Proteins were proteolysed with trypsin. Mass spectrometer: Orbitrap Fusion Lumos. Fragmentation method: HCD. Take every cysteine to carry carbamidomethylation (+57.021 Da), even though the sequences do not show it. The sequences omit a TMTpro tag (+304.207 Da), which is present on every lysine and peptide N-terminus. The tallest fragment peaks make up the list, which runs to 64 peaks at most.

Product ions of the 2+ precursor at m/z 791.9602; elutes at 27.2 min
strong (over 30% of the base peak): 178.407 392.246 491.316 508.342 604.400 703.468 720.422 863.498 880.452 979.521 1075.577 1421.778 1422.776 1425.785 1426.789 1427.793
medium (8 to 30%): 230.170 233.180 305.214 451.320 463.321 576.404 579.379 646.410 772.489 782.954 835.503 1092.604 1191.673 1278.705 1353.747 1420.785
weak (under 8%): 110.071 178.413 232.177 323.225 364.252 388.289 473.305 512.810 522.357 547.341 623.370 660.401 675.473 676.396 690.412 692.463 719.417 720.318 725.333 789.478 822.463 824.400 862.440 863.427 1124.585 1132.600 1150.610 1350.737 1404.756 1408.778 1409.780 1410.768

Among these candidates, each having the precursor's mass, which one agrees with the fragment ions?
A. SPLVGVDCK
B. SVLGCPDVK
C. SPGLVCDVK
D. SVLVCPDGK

Candidate D, SVLVCPDGK. Compare the matched b and y ions: 4 for A, 8 for B, 4 for C and 15 for D.

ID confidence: 99%
Ions assigned: tag ion at 305.214; a_1 at 364.252; b_1 at 392.246; y_1 at 451.320; a_2 at 463.321; b_2-H2O at 473.305; b_2 at 491.316; y_2 at 508.342; a_3 at 576.404; b_3 at 604.400; y_3 at 623.370; a_4 at 675.473; b_4 at 703.468; y_4 at 720.422; p-H2O(2+) at 782.954; a_5 at 835.503; y_5-H2O at 862.440; y_5-NH3 at 863.427; b_5 at 863.498; y_5 at 880.452; y_6 at 979.521; b_7 at 1075.577; y_7 at 1092.604; b_8 at 1132.600; y_8 at 1191.673